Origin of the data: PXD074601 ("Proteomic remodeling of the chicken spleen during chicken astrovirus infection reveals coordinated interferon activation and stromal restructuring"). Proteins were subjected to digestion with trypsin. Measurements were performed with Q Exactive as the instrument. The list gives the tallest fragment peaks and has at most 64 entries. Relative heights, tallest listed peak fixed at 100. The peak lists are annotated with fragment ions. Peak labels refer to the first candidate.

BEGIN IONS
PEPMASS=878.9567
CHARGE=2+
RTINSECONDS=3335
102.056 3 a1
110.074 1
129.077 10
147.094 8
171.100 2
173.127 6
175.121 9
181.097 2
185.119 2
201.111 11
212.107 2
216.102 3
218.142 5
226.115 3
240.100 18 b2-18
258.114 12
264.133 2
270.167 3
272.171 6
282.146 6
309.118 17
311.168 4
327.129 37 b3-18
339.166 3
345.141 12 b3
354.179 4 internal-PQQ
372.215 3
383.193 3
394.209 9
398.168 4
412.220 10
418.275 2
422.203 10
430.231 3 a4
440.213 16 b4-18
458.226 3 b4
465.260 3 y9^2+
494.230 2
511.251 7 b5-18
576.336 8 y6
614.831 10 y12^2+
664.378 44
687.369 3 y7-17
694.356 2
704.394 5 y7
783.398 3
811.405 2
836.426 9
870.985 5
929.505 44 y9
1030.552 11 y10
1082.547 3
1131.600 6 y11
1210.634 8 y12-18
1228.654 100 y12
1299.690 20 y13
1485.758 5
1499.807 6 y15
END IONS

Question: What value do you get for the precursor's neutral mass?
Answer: The neutral mass is 1755.899 Da, from (m/z − 1.00728) × 2.

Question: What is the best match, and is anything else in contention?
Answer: EQSLAPTTPQQGTSLAK (almost certain)